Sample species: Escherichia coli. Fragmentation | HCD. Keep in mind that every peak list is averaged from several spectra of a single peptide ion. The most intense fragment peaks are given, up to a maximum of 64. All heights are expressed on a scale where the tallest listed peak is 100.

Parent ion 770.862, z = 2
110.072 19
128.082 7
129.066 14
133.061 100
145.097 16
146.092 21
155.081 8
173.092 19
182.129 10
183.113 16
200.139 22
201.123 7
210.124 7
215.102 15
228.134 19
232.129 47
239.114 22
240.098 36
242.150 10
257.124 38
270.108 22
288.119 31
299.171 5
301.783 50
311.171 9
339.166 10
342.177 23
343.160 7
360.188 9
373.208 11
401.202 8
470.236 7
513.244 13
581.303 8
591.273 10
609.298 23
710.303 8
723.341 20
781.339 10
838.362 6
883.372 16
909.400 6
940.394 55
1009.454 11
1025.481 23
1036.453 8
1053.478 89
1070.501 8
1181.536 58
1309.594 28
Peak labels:
133.06	y1
1053.48	b10
1181.54	b11
940.39	b9
232.13	y2
257.12	int QQ
288.12	b3
1309.59	b12
1025.48	a10
342.18	y3-H2O
609.30	b6
200.14	int QV-CO
270.11	b3-H2O
723.34	b7
110.07	imm. H
173.09	b2
228.13	int QV
883.37	b8
145.10	a2
215.10	y2-NH3
373.21	a4
591.27	b11++
242.15	int LQ
360.19	y3
581.30	a6
155.08	b2-H2O
401.20	b4
1036.45	b10-NH3
470.24	y4-H2O
343.16	y3-NH3
299.17	int GLQ
Candidate sequences:
* ATDIAHNC(cam)GLQQVN (confidence 0.99)
Formula: C62H101N21O23S; Intensity explained: 74%; Cleavages seen: 11 of 13; Source protein: Phosphoribosylformylglycinamidine synthase (purL, P15254); Residues: 91-104; Protein's organism: Escherichia coli